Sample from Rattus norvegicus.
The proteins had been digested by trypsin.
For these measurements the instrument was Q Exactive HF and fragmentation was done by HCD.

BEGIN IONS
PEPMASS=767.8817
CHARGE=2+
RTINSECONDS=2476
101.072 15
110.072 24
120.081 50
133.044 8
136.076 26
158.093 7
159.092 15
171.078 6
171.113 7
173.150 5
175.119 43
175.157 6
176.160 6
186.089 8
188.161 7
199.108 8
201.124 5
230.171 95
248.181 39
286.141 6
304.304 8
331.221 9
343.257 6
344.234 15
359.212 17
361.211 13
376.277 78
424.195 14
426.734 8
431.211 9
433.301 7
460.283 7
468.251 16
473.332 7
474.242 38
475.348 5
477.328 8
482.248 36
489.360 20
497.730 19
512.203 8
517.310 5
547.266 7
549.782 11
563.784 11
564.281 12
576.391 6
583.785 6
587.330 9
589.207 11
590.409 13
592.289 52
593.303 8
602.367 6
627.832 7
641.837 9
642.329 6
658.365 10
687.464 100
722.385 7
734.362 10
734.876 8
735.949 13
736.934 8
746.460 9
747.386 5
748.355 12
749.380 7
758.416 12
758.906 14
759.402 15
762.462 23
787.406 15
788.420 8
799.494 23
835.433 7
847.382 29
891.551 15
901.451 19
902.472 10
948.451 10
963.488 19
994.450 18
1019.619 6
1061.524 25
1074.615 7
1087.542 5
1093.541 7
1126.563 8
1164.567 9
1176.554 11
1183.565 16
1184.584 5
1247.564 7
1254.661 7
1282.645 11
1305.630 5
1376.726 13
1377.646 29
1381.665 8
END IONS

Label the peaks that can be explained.
immonium C(cam)	133.044
y1-NH3	158.093
immonium W	159.092
y1	175.119
intact tag	230.171
a1	331.221
b1	359.212
y3-NH3	431.211
b2	474.242
b3	587.330
b4	658.365
y5	748.355
b5	787.406
b6	901.451
y7	948.451
y8	1061.524
b7	1087.542
y9	1176.554
b8	1247.564

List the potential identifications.
(tmt)-EDLAENWC(cam)LR
Est. probability: 0.99
Not ruled out: none

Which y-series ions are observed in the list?
y1, y5, y7, y8 and y9.

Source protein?
Chitobiosyldiphosphodolichol beta-mannosyltransferase (Alg1, D4A5S6), residues 201 to 210.

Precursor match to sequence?
With a calculated m/z of 767.8797, the error comes to +2.6 ppm.